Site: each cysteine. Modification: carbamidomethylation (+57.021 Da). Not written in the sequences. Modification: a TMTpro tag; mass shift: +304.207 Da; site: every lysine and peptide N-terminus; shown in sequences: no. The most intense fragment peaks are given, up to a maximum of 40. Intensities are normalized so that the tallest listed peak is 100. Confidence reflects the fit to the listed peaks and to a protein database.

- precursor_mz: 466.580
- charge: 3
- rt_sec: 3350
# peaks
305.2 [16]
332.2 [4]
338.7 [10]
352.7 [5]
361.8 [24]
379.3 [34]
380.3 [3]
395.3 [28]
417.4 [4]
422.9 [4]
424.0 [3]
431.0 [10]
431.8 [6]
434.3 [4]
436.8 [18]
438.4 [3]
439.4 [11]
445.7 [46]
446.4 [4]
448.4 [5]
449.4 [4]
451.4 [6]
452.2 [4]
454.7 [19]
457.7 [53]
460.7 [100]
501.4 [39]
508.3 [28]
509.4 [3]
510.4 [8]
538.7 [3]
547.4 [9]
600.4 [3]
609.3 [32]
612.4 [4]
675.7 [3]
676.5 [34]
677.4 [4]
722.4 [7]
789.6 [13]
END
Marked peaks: y3 +GM[Oxidation]R 379.3; y4 +E 508.3; y5 +T 609.3; y6 +L 722.4; y6(2+) 361.8; b1 +E 434.3; b2 +L 547.4; b3 +E 676.5; b3(2+) 338.7; b4 +L 789.6; b4(2+) 395.3; b5(2+) +T 445.7; b6(2+) +E 510.4; b8(2+) +GM[Oxidation] 612.4; b5-18(2+) 436.8; b6-18(2+) 501.4; y5(2+) or y2-17 305.2; prec-18(3+) 460.7; y3 13C 380.3; y4 13C 509.4; b3 13C 677.4
Best match: ELELTEGM[Oxidation]R
Estimated confidence: 0.99
Could also be: none
Mods: oxidation on M8 | Theoretical neutral mass: 1396.7193 Da | Cleavages seen: 7 of 8 | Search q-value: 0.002 | Source protein: Chaperonin GroEL (groL, A0A5P2AT64) | Protein's organism: Streptomyces venezuelae | Order not shown by the fragments: G7-M8

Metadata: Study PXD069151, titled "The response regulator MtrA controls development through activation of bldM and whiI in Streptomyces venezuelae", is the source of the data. Source species: Streptomyces venezuelae. The sample: strain: NRRL B-65442; material: mycelium from agar colonies; time: 5 days; mixed channels: wild type and mtrA deletion, each on MYM agar and R2YE agar; genome: NZ_CP018074.1. Cleaved with trypsin. Which instrument and fragmentation? Orbitrap Eclipse and CID. Fragment masses are of low resolution, good to about 0.5 m/z.